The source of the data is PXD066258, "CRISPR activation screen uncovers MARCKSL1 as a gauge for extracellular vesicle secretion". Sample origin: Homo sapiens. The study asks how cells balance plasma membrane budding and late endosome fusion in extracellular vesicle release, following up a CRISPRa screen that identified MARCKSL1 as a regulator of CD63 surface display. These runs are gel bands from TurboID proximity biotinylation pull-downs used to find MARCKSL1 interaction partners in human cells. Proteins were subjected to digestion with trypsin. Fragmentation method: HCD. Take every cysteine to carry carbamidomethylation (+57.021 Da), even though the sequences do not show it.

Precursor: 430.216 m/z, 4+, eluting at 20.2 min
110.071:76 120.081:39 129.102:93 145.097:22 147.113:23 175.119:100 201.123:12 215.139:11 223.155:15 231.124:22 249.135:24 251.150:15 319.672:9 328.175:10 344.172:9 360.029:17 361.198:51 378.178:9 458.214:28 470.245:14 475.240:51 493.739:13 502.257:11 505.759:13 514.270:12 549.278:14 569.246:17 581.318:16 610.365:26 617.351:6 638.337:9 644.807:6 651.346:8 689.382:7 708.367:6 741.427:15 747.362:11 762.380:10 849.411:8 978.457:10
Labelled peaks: y(1)+ = 175.119 | immonium H = 110.071 | y(2)+ = 361.198 | y(3)+ = 475.240 | immonium F = 120.081 | y(3)-NH3+ = 458.214 | b(2)-NH3+ = 249.135 | b(8)-NH3++ = 505.759 | b(8)++ = 514.270 | b(3)-NH3+ = 378.178 | b(5)-NH3++ = 319.672 | y(2)-NH3+ = 344.172
Possible identities: {"KHEFIRSESENWR": "high"}
Modifications: none; Chemical formula: C75H112N24O23; Share of listed intensity explained: 48%; Bonds covered: 4 of 12; Taxon: Homo sapiens